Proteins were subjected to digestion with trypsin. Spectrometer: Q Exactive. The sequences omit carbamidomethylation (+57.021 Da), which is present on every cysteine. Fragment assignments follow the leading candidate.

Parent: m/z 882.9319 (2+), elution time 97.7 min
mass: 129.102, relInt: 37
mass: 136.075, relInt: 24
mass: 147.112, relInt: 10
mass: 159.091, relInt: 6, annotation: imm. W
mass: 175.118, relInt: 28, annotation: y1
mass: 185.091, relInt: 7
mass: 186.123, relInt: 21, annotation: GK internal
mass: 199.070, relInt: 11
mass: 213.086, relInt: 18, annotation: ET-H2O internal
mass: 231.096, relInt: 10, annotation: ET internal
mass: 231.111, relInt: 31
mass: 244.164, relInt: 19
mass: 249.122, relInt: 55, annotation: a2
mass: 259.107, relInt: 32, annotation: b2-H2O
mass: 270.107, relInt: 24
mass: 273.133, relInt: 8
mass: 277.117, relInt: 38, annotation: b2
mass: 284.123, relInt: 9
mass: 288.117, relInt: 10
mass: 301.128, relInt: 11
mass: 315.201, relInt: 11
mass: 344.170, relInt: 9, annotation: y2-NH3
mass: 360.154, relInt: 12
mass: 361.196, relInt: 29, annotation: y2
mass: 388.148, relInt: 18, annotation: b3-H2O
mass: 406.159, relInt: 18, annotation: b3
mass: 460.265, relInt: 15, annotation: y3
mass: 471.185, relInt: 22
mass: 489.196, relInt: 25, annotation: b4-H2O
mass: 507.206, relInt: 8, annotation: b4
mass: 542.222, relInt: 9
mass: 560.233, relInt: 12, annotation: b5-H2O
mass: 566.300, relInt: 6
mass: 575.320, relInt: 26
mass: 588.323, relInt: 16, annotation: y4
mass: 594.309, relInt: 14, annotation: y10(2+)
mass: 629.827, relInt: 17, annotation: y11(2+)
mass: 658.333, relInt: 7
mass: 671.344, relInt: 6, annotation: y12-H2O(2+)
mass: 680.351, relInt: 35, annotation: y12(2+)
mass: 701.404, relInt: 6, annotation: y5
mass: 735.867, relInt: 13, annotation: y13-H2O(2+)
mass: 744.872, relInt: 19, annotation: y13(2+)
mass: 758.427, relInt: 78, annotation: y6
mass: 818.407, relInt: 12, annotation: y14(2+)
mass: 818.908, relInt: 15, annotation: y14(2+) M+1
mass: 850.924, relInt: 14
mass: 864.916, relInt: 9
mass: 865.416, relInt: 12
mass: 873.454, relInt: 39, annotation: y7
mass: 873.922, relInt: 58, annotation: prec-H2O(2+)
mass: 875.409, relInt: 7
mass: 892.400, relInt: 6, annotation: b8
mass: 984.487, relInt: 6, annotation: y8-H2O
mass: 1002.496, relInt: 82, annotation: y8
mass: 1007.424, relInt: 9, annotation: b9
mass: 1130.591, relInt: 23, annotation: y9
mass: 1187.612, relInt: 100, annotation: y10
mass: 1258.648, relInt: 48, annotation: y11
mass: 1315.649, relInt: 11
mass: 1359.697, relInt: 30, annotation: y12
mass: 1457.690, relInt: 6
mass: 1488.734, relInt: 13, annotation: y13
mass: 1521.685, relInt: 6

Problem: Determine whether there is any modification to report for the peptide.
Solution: None.

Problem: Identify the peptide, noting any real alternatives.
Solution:
  EFETAGKEDGLQVWR (99%)

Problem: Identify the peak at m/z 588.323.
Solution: The peak at m/z 588.323 is assigned to y4, which represents the last 4 residues (QVWR), charge 1+.

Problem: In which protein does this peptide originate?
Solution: Scinderin like a (scinla, A0A671V536), residues 6 to 20.

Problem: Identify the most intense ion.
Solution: m/z: 1187.612 | Ion: y10 | Description: the last 10 residues (GKEDGLQVWR), charge 1+